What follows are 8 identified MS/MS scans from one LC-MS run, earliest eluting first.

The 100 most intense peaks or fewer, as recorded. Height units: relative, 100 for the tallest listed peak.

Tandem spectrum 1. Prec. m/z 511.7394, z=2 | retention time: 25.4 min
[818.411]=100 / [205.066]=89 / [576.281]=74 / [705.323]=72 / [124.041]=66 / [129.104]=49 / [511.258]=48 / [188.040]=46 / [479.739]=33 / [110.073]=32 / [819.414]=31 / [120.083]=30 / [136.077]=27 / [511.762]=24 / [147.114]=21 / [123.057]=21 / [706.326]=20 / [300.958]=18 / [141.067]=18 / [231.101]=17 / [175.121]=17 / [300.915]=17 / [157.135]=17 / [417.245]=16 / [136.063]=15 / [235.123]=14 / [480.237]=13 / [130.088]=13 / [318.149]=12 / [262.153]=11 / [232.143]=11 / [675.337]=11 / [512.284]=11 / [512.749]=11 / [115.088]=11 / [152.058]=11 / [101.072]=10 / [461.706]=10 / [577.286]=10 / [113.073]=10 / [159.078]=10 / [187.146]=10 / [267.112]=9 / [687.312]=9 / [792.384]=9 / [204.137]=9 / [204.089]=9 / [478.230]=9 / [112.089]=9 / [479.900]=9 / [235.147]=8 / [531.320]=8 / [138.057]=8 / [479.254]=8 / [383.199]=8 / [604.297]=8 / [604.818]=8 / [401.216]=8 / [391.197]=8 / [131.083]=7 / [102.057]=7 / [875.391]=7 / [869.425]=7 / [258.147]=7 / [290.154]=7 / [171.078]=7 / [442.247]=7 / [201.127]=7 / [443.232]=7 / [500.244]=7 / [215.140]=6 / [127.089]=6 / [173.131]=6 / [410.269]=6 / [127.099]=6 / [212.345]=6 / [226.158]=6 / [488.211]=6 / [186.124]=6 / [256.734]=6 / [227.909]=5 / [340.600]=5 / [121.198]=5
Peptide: GM[+15.9949]IEGQESR
Assignment confidence: confident
Mods: oxidation on M2 | Chemical formula: C39H67N13O17S | Monoisotopic mass: 1021.4499 Da | Order not shown by the fragments: G1-M2, G5-Q6
Marked peaks:
imm. Q: 101.072
imm. E: 102.057
imm. R-NH3: 112.089
b2-CH4SO: 141.067
y1: 175.121
b2: 205.066
y2: 262.153
a3: 290.154
b3: 318.149
b4-CH4SO: 383.199
y3: 391.197
p-CH4SO²⁺: 479.739
p-CH4SO²⁺ 13C: 480.237
y5: 576.281
y5 13C: 577.286
y6-H2O: 687.312
y6: 705.323
y6 13C: 706.326
y7: 818.411
y7 13C: 819.414

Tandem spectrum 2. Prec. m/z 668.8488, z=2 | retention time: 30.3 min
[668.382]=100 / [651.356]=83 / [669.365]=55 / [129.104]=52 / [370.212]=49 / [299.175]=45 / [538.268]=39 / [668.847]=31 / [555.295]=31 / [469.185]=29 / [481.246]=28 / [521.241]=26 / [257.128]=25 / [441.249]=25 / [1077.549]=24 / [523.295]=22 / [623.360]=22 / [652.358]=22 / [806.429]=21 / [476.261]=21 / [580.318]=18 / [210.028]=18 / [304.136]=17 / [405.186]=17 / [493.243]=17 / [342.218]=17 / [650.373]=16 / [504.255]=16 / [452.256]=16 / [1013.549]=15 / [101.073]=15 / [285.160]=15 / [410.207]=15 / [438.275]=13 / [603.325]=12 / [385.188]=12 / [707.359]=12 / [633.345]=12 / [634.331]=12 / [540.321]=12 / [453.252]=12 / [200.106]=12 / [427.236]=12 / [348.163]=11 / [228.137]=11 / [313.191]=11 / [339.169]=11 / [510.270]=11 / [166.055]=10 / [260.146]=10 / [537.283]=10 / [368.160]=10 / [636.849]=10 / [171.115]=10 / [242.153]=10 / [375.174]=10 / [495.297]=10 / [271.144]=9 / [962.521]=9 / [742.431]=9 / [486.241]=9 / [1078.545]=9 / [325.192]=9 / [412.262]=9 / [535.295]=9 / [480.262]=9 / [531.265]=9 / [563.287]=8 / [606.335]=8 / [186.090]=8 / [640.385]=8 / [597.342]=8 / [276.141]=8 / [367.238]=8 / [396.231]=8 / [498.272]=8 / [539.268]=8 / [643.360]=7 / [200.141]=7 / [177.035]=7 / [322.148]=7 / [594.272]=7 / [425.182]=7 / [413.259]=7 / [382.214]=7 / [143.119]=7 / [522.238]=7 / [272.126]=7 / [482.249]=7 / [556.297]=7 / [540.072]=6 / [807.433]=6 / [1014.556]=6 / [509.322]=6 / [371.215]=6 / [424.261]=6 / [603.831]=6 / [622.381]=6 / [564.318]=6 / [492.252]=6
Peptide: MKDGVVIM[+15.9949]NASR
Assignment confidence: fairly confident
Mods: oxidation on M8 | Chemical formula: C54H97N17O18S2 | Monoisotopic mass: 1335.6639 Da | Order not shown by the fragments: M8-A10, S11-R12
Marked peaks:
b2: 260.146
b3: 375.174
y8²⁺: 453.252
b5: 531.265
b10²⁺: 538.268
y5: 594.272
y11²⁺: 603.325
y11²⁺ 13C: 603.831
p-CH4SO²⁺: 636.849
y6-CH4SO: 643.360
p²⁺: 668.847
y6: 707.359
y7-CH4SO: 742.431
y7: 806.429
y7 13C: 807.433
y9: 962.521
y10-CH4SO: 1013.549
y10-CH4SO 13C: 1014.556
y10: 1077.549
y10 13C: 1078.545

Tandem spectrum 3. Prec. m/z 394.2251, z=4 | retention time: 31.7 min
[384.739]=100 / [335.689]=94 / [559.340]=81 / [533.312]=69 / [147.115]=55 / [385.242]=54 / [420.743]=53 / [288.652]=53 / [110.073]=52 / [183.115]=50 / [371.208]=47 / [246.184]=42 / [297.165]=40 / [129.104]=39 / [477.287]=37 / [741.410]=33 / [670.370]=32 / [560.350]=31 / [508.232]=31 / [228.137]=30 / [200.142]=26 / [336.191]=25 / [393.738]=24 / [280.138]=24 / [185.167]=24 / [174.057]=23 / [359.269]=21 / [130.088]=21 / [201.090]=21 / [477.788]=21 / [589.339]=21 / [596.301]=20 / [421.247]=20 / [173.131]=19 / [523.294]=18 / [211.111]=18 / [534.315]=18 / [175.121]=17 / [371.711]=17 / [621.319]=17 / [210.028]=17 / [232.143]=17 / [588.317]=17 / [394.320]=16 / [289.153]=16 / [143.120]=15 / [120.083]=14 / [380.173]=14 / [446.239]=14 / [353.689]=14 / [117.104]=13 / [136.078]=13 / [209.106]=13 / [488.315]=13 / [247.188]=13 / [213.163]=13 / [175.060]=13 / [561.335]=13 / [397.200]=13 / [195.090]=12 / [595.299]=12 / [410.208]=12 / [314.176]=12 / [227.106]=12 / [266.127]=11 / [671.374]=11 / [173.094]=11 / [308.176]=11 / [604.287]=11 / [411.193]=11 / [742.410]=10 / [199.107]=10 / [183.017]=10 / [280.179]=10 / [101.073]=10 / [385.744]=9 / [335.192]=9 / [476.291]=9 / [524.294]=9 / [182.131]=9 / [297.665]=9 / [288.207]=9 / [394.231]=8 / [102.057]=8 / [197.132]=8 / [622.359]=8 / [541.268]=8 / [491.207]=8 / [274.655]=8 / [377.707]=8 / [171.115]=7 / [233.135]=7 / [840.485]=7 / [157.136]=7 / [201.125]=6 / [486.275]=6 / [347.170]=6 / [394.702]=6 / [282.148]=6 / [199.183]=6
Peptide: AGHNQLIVAHGSTLR
Assignment confidence: confident
Mods: none | Chemical formula: C67H112N24O20 | Monoisotopic mass: 1572.8485 Da | Order not shown by the fragments: A1-H3, S12-T13
Marked peaks:
a2: 101.073
imm. H: 110.073
y1: 175.121
b3: 266.127
y2: 288.207
int VAH: 308.176
y6²⁺: 335.689
y6²⁺ 13C: 336.191
y7²⁺: 371.208
y7²⁺ 13C: 371.711
b4: 380.173
y8²⁺: 420.743
y8²⁺ 13C: 421.247
y4: 476.291
y9²⁺: 477.287
y9²⁺ 13C: 477.788
b5-NH3: 491.207
b5: 508.232
y5: 533.312
y5 13C: 534.315
b6-NH3: 604.287
b6: 621.319
y6: 670.370
y6 13C: 671.374
y7: 741.410
y7 13C: 742.410
y8: 840.485

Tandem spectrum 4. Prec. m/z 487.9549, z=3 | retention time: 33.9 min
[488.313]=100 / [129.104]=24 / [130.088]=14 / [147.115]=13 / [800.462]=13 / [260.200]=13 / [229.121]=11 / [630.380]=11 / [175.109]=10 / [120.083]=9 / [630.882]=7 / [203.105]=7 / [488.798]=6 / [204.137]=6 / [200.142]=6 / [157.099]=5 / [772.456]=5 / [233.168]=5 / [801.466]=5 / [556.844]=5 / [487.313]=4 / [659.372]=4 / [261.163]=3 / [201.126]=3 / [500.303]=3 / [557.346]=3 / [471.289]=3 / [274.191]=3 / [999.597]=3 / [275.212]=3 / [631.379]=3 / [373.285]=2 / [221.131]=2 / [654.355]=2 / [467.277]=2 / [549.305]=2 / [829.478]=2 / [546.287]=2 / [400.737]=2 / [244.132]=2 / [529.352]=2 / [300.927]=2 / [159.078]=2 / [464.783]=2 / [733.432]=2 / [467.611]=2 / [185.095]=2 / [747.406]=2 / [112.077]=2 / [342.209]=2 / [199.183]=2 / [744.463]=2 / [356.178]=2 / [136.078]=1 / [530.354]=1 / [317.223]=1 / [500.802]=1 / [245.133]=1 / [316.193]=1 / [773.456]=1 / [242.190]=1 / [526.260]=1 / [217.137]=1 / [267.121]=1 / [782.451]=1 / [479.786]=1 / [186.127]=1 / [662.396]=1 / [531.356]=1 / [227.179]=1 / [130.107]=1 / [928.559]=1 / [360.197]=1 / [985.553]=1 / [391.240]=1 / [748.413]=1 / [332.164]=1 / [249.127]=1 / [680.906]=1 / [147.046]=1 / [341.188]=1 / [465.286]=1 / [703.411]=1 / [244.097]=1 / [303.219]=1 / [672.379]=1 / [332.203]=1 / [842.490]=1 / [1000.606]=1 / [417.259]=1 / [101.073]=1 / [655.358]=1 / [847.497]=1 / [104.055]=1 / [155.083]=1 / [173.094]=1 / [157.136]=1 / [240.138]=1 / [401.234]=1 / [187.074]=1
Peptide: TTFLAKPGEIEKK
Assignment confidence: confident
Mods: none | Chemical formula: C67H112N16O20 | Monoisotopic mass: 1460.8239 Da | Order not shown by the fragments: G8-E11
Marked peaks:
imm. F: 120.083
y1-H2O: 129.104
y1-NH3: 130.088
y1-H2O 13C: 130.107
y1: 147.115
a2: 175.109
b2-H2O: 185.095
b2: 203.105
y2: 275.212
b3-H2O: 332.164
int FLA: 332.203
y7²⁺: 400.737
y8²⁺: 464.783
y8²⁺ 13C: 465.286
y9²⁺: 500.303
y9²⁺ 13C: 500.802
int PGEIE: 526.260
y10²⁺: 556.844
y10²⁺ 13C: 557.346
y11²⁺: 630.380
y11²⁺ 13C: 630.882
y11²⁺ 13C2: 631.379
int PGEIEK: 654.355
int PGEIEK 13C: 655.358
b6: 662.396
y12²⁺: 680.906
y6: 703.411
y7-H2O: 782.451
y7: 800.462
y7 13C: 801.466
y8: 928.559
y9: 999.597
y9 13C: 1000.606
Probable co-eluting peptide: FRQNLLGK (2+, m/z 488.30): y2 204.137, y3 317.223, b4 546.287, b5 659.372, b6 772.456, b7 829.478

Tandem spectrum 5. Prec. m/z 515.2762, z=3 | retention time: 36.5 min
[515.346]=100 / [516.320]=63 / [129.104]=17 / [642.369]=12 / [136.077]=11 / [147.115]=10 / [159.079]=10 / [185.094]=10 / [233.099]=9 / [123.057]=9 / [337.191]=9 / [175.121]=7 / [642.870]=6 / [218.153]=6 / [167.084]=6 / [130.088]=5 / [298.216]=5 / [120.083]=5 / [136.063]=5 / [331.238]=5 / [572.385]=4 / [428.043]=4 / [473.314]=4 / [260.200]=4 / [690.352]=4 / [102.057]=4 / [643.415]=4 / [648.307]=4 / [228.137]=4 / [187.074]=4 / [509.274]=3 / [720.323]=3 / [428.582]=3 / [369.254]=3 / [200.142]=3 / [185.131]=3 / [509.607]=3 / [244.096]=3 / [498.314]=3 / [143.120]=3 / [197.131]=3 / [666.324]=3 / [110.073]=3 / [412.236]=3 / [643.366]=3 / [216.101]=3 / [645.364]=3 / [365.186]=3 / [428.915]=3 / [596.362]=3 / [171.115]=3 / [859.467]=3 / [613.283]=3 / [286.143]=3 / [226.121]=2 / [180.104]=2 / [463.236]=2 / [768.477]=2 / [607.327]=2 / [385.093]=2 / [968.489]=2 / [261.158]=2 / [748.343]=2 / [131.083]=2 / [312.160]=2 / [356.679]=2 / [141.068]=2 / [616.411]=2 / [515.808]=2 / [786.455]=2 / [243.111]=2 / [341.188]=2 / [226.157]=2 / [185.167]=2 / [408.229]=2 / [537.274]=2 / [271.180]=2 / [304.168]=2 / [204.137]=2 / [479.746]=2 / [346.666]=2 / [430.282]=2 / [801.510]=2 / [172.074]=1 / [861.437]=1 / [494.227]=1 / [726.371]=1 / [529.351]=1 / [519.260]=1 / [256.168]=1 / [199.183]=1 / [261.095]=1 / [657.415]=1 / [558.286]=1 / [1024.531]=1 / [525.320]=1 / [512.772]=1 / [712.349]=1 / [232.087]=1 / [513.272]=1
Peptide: EMPKDHYAVGGVLK
Assignment confidence: confident
Mods: none | Chemical formula: C69H110N18O20S | Monoisotopic mass: 1542.7864 Da | Order not shown by the fragments: E1-M2, P3-Y7, G10-V12
Marked peaks:
a1: 102.057
imm. H: 110.073
y1-H2O: 129.104
y1-NH3: 130.088
imm. Y: 136.077
y1: 147.115
int AVG: 228.137
a2: 233.099
y2: 260.200
b2: 261.095
int PKD: 341.188
y12³⁺: 428.582
y12³⁺ 13C: 428.915
y5: 473.314
p-H2O³⁺: 509.274
p-H2O³⁺ 13C: 509.607
y6: 572.385
y12²⁺: 642.369
y12²⁺ 13C: 642.870
y12²⁺ 13C2: 643.366
y7: 643.415
b13-H2O²⁺: 690.352
int PKDHYA: 712.349
b6-H2O: 720.323
Probable co-eluting peptide: DAGNAFDQEAIAHGK (3+, m/z 515.25): b2 187.074, y2 204.137, b3 244.096, y4 412.236, y5 525.320, y6 596.362, y9 968.489

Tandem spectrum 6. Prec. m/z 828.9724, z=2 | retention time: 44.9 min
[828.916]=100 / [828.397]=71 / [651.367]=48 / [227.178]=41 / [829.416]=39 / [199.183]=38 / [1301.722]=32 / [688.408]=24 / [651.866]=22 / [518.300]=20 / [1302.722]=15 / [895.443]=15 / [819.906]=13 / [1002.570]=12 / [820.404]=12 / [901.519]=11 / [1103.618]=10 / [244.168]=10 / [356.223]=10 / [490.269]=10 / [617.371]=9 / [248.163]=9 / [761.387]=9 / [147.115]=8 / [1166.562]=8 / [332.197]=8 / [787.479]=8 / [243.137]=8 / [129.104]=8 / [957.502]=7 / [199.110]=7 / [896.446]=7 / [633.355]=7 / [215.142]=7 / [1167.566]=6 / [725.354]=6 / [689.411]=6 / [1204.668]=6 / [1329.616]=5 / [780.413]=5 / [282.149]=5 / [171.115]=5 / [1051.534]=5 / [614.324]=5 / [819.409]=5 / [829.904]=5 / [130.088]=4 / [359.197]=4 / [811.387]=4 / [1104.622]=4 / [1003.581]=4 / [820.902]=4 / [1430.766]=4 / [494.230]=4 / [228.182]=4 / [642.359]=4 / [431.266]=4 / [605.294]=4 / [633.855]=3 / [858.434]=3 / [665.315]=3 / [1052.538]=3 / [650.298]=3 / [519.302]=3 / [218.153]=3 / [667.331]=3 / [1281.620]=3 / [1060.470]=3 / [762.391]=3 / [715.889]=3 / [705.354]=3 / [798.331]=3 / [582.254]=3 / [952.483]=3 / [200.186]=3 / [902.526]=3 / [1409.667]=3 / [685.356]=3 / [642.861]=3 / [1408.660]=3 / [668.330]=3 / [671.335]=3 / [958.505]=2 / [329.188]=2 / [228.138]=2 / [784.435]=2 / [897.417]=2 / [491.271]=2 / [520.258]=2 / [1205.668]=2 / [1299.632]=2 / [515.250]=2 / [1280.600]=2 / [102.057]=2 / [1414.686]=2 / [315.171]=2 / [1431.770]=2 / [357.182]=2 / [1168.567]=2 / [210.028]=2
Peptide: LLEPTTTNVAVSVNAK
Assignment confidence: confident
Mods: none | Chemical formula: C72H125N19O25 | Monoisotopic mass: 1655.9094 Da | Order not shown by the fragments: none
Marked peaks:
imm. E: 102.057
y1-H2O: 129.104
y1-NH3: 130.088
y1: 147.115
int VA: 171.115
int PT: 199.110
a2: 199.183
a2 13C: 200.186
int LE-CO: 215.142
y2: 218.153
b2: 227.178
b2 13C: 228.182
int LE: 243.137
y3-NH3: 315.171
y3: 332.197
b3: 356.223
y4: 431.266
int PTTTN: 515.250
y5: 518.300
y5 13C: 519.302
int PTTTNV: 614.324
y6: 617.371
y13-H2O²⁺: 642.359
y13-H2O²⁺ 13C: 642.861
y13²⁺: 651.367
y13²⁺ 13C: 651.866
y7: 688.408
y7 13C: 689.411
y14²⁺: 715.889
y8: 787.479
y9: 901.519
y9 13C: 902.526
y10: 1002.570
y10 13C: 1003.581
y11: 1103.618
y11 13C: 1104.622
y12: 1204.668
y12 13C: 1205.668
y13: 1301.722
y13 13C: 1302.722
y14: 1430.766
y14 13C: 1431.770

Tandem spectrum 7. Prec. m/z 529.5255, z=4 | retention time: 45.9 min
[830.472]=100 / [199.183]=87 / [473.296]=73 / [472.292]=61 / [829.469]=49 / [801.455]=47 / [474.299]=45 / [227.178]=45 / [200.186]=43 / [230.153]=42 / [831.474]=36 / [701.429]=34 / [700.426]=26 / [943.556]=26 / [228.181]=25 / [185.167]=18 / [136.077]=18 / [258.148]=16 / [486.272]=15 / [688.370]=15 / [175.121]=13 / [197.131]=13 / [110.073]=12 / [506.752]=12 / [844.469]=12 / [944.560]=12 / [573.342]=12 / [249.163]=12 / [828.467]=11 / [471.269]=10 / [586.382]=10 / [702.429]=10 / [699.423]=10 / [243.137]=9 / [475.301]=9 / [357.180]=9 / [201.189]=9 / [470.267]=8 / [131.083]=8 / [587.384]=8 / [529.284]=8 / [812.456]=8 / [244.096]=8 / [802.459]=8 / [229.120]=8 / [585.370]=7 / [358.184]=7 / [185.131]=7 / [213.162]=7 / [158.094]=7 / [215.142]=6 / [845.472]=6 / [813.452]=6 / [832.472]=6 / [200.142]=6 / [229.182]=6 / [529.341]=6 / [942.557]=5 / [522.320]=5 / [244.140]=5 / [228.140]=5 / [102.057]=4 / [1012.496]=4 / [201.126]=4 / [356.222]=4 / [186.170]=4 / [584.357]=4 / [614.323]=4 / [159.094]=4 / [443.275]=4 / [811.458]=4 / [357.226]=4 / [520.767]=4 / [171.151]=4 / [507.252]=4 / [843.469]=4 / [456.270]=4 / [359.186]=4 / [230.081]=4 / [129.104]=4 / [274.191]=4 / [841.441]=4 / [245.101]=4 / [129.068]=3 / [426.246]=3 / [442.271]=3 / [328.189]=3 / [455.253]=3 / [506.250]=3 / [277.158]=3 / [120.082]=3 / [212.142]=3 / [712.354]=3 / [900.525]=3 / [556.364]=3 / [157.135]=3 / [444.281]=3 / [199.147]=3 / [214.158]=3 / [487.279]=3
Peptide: QIEIAHTWAQWHQPVDR
Assignment confidence: fairly confident
Mods: none | Chemical formula: C96H139N29O26 | Monoisotopic mass: 2114.0446 Da | Order not shown by the fragments: Q1-H6, T7-Q13, P14-D16
Marked peaks:
imm. E: 102.057
imm. H: 110.073
y1-NH3: 158.094
imm. W: 159.094
y1: 175.121
a2: 214.158
y4: 486.272
y4 13C: 487.279
y11²⁺: 712.354

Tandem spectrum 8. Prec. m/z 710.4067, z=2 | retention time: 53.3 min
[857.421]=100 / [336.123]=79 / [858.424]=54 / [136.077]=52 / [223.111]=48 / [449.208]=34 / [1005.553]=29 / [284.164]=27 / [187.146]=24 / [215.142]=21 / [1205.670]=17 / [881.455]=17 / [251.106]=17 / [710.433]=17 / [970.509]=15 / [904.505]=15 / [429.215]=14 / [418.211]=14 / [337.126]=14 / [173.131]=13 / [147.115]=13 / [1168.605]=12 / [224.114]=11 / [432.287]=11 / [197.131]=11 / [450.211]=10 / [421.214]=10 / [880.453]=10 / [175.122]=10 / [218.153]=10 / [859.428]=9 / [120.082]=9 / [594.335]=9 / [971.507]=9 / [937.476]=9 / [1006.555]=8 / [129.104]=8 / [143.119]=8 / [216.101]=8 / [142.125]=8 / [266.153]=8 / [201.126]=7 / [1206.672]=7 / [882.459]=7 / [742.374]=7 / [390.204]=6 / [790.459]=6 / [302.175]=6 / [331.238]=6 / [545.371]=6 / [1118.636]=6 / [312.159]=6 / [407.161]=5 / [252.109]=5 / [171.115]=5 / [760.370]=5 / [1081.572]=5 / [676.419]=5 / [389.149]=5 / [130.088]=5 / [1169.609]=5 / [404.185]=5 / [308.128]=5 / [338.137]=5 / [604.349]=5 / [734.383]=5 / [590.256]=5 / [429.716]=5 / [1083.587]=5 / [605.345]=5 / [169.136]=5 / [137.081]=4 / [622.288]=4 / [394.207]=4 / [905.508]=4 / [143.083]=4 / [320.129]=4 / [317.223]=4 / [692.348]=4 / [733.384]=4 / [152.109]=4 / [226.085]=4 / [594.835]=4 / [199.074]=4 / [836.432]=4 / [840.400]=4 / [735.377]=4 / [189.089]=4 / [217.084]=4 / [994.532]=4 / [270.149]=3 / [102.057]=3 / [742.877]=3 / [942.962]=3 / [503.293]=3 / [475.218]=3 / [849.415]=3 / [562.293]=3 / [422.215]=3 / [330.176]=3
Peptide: LTSLTNNMLTLAK
Assignment confidence: confident
Mods: none | Chemical formula: C61H110N16O20S | Monoisotopic mass: 1418.7803 Da | Order not shown by the fragments: L1-T2
Marked peaks:
y1-H2O: 129.104
y1-NH3: 130.088
y1: 147.115
a2: 187.146
b2-H2O: 197.131
y2-NH3: 201.126
b2: 215.142
y2: 218.153
b3-H2O: 284.164
b3: 302.175
y3: 331.238
y4: 432.287
y5: 545.371
y11-H2O²⁺: 594.335
y11-H2O²⁺ 13C: 594.835
y6: 676.419
y7: 790.459
b8-H2O: 857.421
b8-H2O 13C: 858.424
b8-H2O 13C2: 859.428
y8: 904.505
y8 13C: 905.508
b9-H2O: 970.509
b9-H2O 13C: 971.507
y9: 1005.553
y9 13C: 1006.555
y10: 1118.636
y11: 1205.670
y11 13C: 1206.672
Probable co-eluting peptide: SYSSIFETLNEK (2+, m/z 709.36): b2 251.106, b3 338.137, y3 390.204, y4 503.293, y6 733.384, y7 880.453

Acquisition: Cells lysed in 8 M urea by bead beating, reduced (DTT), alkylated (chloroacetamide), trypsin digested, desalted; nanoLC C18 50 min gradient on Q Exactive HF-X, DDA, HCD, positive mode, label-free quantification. Conditions of this sample: material: bacterial cells; medium: meat simulation medium; time: exponential growth phase. Digestion enzyme: trypsin. The spectra come from Q Exactive HF-X, and fragmentation was by HCD.